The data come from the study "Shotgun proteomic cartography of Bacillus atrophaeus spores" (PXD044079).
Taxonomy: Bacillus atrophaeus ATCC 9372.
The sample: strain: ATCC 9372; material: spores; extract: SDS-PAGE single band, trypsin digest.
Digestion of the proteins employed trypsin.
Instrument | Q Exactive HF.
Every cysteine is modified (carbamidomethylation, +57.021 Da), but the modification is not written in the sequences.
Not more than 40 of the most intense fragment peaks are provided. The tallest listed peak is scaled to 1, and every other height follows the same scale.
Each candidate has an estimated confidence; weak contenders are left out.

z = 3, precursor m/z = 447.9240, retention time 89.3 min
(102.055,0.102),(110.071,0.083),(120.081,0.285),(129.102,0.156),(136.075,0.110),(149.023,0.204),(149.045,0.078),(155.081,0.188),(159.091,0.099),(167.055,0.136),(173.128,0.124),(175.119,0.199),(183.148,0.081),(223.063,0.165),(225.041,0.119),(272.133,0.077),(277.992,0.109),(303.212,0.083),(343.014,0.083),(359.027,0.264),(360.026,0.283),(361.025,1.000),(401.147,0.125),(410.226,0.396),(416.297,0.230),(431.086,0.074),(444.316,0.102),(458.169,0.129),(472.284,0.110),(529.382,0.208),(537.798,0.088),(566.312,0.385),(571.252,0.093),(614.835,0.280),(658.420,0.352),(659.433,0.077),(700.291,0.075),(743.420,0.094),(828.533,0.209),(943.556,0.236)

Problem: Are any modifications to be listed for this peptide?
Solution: None to report.

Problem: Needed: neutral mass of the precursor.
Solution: Result 1340.750 Da; calc: (m/z − 1.00728) × 3.

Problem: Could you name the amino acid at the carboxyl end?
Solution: Arginine, symbol R.

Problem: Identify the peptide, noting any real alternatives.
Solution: IPGMDGIEILKR
Probability: 0.99

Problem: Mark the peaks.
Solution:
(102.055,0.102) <immonium E>,(110.071,0.083) <?>,(120.081,0.285) <?>,(129.102,0.156) <?>,(136.075,0.110) <?>,(149.023,0.204) <?>,(149.045,0.078) <?>,(155.081,0.188) <?>,(159.091,0.099) <?>,(167.055,0.136) <?>,(173.128,0.124) <?>,(175.119,0.199) <y1>,(183.148,0.081) <a2>,(223.063,0.165) <?>,(225.041,0.119) <?>,(272.133,0.077) <?>,(277.992,0.109) <?>,(303.212,0.083) <y2>,(343.014,0.083) <?>,(359.027,0.264) <?>,(360.026,0.283) <?>,(361.025,1.000) <?>,(401.147,0.125) <int PGMD>,(410.226,0.396) <y11^3+>,(416.297,0.230) <y3>,(431.086,0.074) <?>,(444.316,0.102) <?>,(458.169,0.129) <int PGMDG>,(472.284,0.110) <y8^2+>,(529.382,0.208) <y4>,(537.798,0.088) <y9^2+>,(566.312,0.385) <y10^2+>,(571.252,0.093) <b6>,(614.835,0.280) <y11^2+>,(658.420,0.352) <y5>,(659.433,0.077) <?>,(700.291,0.075) <?>,(743.420,0.094) <?>,(828.533,0.209) <y7>,(943.556,0.236) <y8>